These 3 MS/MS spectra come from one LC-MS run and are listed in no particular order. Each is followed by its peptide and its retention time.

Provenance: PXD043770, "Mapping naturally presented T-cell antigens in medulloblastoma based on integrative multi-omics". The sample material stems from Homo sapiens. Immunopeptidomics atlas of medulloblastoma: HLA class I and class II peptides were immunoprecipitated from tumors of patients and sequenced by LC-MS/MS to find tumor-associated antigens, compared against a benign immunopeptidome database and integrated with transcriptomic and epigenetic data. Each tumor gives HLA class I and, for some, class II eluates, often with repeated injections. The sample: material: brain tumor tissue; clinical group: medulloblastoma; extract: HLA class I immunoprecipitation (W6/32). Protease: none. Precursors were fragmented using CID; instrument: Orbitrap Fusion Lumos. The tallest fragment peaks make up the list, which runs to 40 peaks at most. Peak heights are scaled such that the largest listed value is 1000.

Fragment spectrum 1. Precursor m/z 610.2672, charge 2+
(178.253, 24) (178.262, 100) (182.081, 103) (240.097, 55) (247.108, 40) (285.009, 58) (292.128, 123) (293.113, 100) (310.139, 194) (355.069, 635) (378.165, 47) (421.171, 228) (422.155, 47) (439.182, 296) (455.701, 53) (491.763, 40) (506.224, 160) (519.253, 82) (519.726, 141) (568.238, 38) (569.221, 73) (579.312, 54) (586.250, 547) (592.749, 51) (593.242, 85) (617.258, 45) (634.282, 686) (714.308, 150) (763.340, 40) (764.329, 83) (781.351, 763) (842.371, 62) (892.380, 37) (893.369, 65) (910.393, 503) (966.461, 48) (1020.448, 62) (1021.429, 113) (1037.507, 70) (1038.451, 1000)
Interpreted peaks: 182.081 y1 +Y, 310.139 y2 +Q, 439.182 y3 +E, 586.250 y4 +F, 714.308 y5 +Q, 842.371 y6 +Q, 378.165 b3 +YVD, 506.224 b4 +Q, 634.282 b5 +Q, 781.351 b6 +F, 910.393 b7 +E, 1038.451 b8 +Q, 292.128 y2-H2O, 293.113 y2-NH3, 421.171 y3-H2O, 422.155 y3-NH3, 568.238 y4-H2O, 569.221 y4-NH3, 617.258 b5-NH3, 763.340 b6-H2O, 764.329 b6-NH3, 892.380 b7-H2O, 893.369 b7-NH3, 1020.448 b8-H2O, 1021.429 b8-NH3
Top hit: YVDQQFEQY
Probability: 0.99
tR = 53.0 min

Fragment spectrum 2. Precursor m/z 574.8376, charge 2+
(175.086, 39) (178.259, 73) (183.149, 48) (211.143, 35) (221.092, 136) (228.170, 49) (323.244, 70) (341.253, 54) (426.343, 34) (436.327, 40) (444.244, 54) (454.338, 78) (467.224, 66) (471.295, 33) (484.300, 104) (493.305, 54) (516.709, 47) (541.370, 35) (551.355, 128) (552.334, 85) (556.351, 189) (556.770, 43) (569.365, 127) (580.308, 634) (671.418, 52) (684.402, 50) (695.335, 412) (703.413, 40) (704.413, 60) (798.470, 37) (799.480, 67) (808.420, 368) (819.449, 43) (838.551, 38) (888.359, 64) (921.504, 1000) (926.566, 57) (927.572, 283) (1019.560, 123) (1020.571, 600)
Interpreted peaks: 467.224 y3 +REY, 580.308 y4 +I, 695.335 y5 +D, 808.420 y6 +I, 921.504 y7 +L, 1020.571 y8 +V, 228.170 b2 +KV, 341.253 b3 +L, 454.338 b4 +I, 569.365 b5 +D, 838.551 b7 +IR, 484.300 b8++ +E, 211.143 b2-NH3, 323.244 b3-H2O, 436.327 b4-H2O, 551.355 b5-H2O, 552.334 b5-NH3, 426.343 a4, 541.370 a5
Top hit: KVLIDIREY
Probability: 0.99
tR = 50.2 min

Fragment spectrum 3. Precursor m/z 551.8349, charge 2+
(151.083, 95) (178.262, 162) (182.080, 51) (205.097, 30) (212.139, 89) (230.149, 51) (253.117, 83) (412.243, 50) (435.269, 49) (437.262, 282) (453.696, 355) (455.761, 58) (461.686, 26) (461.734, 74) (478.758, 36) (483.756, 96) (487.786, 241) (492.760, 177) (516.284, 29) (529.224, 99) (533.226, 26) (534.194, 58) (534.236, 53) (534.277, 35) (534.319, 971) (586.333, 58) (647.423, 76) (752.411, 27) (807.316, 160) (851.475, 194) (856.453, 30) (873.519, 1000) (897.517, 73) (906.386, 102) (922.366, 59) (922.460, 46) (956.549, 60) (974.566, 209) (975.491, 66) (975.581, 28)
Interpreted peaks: 435.269 y3 +RLF, 647.423 y5 +VI, 873.519 y7 +PE, 437.262 y7++, 974.566 y8 +T, 487.786 y8++, 230.149 b2 +KT, 956.549 y8-H2O, 212.139 b2-H2O
Top hit: KTPEVIRLF
Probability: 0.99
tR = 55.0 min